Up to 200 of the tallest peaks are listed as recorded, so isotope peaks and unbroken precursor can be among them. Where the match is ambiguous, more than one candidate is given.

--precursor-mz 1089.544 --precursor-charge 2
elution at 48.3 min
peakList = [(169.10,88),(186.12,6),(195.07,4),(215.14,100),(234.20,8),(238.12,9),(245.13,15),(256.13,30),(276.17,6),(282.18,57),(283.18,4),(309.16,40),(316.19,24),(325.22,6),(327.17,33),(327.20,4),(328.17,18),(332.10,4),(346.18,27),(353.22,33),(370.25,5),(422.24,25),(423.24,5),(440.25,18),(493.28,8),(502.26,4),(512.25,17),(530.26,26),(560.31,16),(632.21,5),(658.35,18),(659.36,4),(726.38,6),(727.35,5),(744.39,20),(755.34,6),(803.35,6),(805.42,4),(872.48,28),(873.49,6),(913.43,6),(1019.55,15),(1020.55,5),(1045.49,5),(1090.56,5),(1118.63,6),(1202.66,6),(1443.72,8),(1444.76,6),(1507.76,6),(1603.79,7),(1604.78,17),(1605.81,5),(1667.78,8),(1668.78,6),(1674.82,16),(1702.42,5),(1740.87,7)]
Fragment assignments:
ion	m/z
y2+	215.14
y3+	316.19
y5+	560.31
y7+	744.39
y8+	872.48
y9+	1019.55
y10+	1118.63
y14+	1507.76
y15+	1667.78
b3+	256.13
b4+	327.17
b5+	440.25
b10+	913.43
y7-H2O+	726.38
y15-CH4SO+	1603.79
b3-H2O+	238.12
b4-H2O+	309.16
b5-H2O+	422.24
b6-H2O+	493.28
internal AP	169.10
internal PF	245.13
internal FK	276.17
internal PAL	282.18
internal PFT-H2O	328.17
internal C[Carbamidomethyl]GN	332.10
internal PFT	346.18
internal APAL	353.22
internal PSPFT	530.26
internal PAL 13C	283.18
b5-H2O+ 13C	423.24
y8+ 13C	873.49
y9+ 13C	1020.55
y15+ 13C	1668.78
Possible peptides:
  SAPALAC[Carbamidomethyl]GNAM[Oxidation]VFKPSPFTPV	secure, 99%
Mods: carbamidomethylation on C7 and oxidation on M11 | Molecular formula: C98H152N24O28S2 | Calculated mass: 2177.0649 Da | Observed mass: 2177.073 Da

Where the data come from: Material from Homo sapiens was analysed. Sample details: material: lung tissue; clinical group: lung squamous cell carcinoma tumor; method: label-free LC-MS/MS, Q Exactive, basic reversed-phase fractionation; fraction: bRPLC fraction 12. Fragmented using HCD.